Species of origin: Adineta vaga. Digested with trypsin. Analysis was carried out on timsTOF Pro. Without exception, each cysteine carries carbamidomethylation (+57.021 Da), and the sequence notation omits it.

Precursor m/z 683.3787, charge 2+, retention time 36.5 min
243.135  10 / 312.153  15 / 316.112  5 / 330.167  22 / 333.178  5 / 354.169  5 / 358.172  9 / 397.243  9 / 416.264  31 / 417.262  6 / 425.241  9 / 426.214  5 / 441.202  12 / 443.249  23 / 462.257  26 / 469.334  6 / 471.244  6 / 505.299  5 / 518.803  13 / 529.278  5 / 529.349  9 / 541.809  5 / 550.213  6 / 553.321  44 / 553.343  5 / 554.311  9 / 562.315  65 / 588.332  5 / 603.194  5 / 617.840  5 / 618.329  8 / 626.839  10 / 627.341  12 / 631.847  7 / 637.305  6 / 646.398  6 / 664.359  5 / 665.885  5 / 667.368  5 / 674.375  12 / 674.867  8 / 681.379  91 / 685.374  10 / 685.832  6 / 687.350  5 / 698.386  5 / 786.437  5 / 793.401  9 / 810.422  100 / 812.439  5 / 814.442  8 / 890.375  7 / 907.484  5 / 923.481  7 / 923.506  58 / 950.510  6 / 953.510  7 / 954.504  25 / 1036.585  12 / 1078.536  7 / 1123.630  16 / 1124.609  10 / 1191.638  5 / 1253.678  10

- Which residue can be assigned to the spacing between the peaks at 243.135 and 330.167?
  Spacing 87.032 -> serine (S), residue mass 87.032.

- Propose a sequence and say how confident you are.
  LESLLEQHQLR - 99%

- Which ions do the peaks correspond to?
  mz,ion
243.135,b2
312.153,b3-H2O
330.167,b3
416.264,y3
425.241,b4-H2O
443.249,b4
462.257,y7 2+
518.803,y8 2+
553.321,y4
562.315,y9 2+
617.840,y10-H2O 2+
618.329,y10-NH3 2+
626.839,y10 2+
627.341,y10 2+ M+1
664.359,y5-NH3
667.368,b6-H2O
674.375,precursor-H2O 2+
674.867,precursor-NH3 2+
681.379,y5
685.374,b6
793.401,y6-NH3
810.422,y6
923.506,y7
950.510,b8
1036.585,y8
1078.536,b9
1123.630,y9
1191.638,b10

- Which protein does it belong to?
  Haloacid dehalogenase-like hydrolase domain-containing protein 3 (EDS130_LOCUS589, A0A813MIM3, Adineta ricciae), residues 144 to 154; number of other genes with the same peptide: 1.

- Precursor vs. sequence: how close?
  +1.2 ppm, based on a calculated m/z of 683.3779.

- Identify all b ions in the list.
  b2, b3, b4, b6, b8, b9 and b10.